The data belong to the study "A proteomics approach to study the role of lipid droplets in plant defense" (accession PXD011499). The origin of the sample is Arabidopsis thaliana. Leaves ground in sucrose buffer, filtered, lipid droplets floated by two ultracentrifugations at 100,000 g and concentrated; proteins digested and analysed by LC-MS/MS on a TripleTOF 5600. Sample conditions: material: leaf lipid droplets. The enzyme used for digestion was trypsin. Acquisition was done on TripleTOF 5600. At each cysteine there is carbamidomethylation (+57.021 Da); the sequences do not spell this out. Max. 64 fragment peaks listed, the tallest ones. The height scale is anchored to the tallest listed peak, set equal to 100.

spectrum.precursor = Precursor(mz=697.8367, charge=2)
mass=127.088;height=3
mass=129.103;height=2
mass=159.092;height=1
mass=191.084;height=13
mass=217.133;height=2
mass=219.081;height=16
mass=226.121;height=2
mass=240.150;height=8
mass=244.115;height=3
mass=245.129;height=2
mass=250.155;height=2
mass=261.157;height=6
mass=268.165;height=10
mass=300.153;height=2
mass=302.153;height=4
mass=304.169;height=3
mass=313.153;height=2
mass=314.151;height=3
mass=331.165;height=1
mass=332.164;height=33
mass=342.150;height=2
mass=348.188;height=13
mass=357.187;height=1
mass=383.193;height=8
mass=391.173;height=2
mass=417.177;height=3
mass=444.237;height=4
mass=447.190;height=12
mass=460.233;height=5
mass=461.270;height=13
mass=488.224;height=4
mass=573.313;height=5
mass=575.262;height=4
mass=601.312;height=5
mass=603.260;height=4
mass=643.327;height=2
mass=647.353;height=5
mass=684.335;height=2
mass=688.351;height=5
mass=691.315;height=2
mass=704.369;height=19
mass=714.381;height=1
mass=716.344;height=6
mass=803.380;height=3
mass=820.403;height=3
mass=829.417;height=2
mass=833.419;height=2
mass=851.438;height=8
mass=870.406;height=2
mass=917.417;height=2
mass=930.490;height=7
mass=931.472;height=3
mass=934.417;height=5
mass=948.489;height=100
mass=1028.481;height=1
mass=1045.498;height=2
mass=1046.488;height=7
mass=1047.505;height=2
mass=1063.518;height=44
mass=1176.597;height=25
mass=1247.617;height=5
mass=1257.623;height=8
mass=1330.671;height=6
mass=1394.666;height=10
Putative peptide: M(ox)AIDPFGWLSNK
Probability correct: 99%
Modifications: oxidation on M1; Formula: C64H95N15O18S; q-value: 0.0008; Species: Arabidopsis thaliana; Precursor neutral mass: 1393.659 Da; Stretches of unproven order: N11-K12
Ions assigned:
mz,ion
261.157,y2 +NK
348.188,y3 +S
461.270,y4 +L
647.353,y5 +W
704.369,y6 +G
851.438,y7 +F
948.489,y8 +P
1063.518,y9 +D
1176.597,y10 +I
1247.617,y11 +A
219.081,b2 +M(ox)A
332.164,b3 +I
447.190,b4 +D
691.315,b6 +PF
934.417,b8 +GW
1047.505,b9 +L
129.103,y1-18
331.165,y3-17
444.237,y4-17
833.419,y7-18
930.490,y8-18
931.472,y8-17
1045.498,y9-18
1046.488,y9-17
268.165,b3-64
314.151,b3-18
383.193,b4-64
684.335,b7-64
191.084,a2
304.169,a3
217.133,internal-PF-28
245.129,internal-PF
300.153,internal-AID
391.173,internal-FGW
417.177,internal-DPFG
601.312,internal-PFGWL
159.092,imm W